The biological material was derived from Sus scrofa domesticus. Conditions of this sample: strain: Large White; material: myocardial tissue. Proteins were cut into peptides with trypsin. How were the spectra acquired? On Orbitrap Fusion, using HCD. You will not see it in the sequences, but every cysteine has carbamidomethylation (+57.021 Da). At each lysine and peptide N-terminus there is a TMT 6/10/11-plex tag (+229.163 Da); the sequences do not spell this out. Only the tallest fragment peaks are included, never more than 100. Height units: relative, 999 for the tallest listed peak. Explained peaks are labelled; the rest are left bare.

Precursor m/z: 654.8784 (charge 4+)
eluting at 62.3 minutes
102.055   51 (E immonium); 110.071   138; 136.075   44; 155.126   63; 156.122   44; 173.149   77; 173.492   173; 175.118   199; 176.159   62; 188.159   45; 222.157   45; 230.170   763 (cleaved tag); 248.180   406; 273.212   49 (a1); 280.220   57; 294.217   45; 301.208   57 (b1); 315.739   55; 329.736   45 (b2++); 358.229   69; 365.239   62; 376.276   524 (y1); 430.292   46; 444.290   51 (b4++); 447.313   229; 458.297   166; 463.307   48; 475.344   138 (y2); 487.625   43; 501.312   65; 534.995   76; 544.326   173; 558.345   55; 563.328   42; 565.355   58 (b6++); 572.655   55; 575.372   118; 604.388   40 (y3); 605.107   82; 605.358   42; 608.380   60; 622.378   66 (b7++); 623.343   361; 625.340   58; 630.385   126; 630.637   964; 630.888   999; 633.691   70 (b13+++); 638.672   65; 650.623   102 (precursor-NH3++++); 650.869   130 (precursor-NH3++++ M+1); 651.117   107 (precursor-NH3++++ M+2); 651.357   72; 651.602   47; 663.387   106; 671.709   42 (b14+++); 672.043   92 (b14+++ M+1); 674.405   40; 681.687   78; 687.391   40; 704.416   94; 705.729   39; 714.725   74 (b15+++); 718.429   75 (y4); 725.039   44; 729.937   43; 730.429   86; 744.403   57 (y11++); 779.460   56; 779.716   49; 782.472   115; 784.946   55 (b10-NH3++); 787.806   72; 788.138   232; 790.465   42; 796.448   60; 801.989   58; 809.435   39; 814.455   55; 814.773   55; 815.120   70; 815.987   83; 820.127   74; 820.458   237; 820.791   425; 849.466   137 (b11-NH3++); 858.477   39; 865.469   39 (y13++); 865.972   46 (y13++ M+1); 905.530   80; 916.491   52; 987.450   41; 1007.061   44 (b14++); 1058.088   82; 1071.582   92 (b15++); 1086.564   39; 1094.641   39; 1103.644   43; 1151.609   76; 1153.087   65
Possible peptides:
1. AKQTLENERGELANEVK 99%
Modifications: only the fixed ones
Chemical formula: C104[13C]12H197N28[15N]3O36
Calculated mass: 2615.4851 Da
Precursor error: -0.2 ppm
Explained intensity: 26%
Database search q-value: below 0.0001
Neutral mass: 2615.484 Da
Stretches of unproven order: Q3-T4, L5-E6, E8-A13